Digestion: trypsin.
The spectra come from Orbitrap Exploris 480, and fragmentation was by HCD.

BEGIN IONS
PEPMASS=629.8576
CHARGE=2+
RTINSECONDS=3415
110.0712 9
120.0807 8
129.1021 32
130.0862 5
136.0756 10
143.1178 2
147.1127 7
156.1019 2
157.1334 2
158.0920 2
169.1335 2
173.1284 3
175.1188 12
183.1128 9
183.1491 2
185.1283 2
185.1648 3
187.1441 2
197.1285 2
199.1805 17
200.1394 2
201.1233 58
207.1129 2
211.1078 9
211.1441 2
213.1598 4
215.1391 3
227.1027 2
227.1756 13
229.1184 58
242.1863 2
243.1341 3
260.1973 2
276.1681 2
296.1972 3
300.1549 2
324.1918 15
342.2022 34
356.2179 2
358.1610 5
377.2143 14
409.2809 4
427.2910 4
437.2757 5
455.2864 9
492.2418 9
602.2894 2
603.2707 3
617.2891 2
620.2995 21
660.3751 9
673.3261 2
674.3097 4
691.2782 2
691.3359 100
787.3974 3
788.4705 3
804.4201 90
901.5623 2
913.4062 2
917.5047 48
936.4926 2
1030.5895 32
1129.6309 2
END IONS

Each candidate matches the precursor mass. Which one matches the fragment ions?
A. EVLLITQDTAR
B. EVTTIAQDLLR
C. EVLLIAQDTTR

C (EVLLIAQDTTR). Matched b and y ions: 8 for A, 3 for B and 12 for C.

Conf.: 90%
What each peak is: 157.1334 internal-IA-CO; 158.0920 y1-NH3; 175.1188 y1; 185.1283 internal-IA; 185.1648 internal-VL-CO; 199.1805 internal-LL-CO; 201.1233 a2; 211.1078 b2-H2O; 213.1598 internal-VL; 227.1756 internal-LL; 229.1184 b2; 276.1681 y2; 324.1918 b3-H2O; 342.2022 b3; 377.2143 y3; 427.2910 a4; 437.2757 b4-H2O; 455.2864 b4; 492.2418 y4; 602.2894 y5-H2O; 603.2707 y5-NH3; 620.2995 y5; 673.3261 y6-H2O; 674.3097 y6-NH3; 691.3359 y6; 787.3974 y7-NH3; 804.4201 y7; 917.5047 y8; 1030.5895 y9